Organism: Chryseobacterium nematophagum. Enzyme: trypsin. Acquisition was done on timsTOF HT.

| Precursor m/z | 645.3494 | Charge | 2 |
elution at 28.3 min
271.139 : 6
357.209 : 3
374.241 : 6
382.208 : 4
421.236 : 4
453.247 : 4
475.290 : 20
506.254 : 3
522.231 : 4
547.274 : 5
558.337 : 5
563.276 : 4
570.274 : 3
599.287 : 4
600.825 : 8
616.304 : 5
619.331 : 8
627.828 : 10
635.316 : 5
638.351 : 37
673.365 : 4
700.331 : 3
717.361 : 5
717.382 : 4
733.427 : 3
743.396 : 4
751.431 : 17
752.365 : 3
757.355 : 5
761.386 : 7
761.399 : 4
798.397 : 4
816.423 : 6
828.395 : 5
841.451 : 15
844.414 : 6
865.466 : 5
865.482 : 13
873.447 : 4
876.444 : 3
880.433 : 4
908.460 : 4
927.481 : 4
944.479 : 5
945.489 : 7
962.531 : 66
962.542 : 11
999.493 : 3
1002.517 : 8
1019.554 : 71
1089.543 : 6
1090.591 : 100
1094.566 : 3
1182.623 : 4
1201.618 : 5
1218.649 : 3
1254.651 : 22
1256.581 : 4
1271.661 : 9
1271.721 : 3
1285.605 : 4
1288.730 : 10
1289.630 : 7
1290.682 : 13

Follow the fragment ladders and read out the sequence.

The neutral mass of the precursor (m/z 645.3494, 2+) is 1288.684 Da.

In the y series, reading runs from the C-terminus and begins at water plus a proton (19.018):
y 374.241: +355.223 = a stretch that the mass alone does not identify
y 475.290: +101.049 = T
y 638.351: +163.061 = Y
y 751.431: +113.080 = L/I
y 865.482: +114.051 = N
y 962.531: +97.049 = P
y 1019.554: +57.023 = G
y 1090.591: +71.037 = A
y 1218.649: +128.058 = Q
From: last y ion; to: whole peptide (MH+); difference: 71.04 = A

The steps fix AQAGPNLYT(355.223 Da), where a mass stands for residues that they leave open. Read L as L or I.

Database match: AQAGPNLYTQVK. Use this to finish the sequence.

The gap of 355.223 is QVK, calculated 355.222.
Its calculated mass is 1288.678 Da, and the precursor gives 1288.684.

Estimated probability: 99%
Peak assignments:
ion	m/z
b3	271.14
y3	374.24
internal GPNL	382.21
y4	475.29
b6-NH3	522.23
y11-H2O^2	600.83
b7-NH3	635.32
y5	638.35
internal PNLYTQ	717.36
y6-H2O	733.43
y6	751.43
y7	865.48
y8	962.53
y9	1019.55
y10	1090.59
y11-NH3	1201.62
y11	1218.65
Another precursor seems to contribute: VRYENVFNAPADAPSKR, 3+, precursor 645.34. Ions: y5 558.34, y6 673.37, b6 761.40, y8 841.45, b7 908.46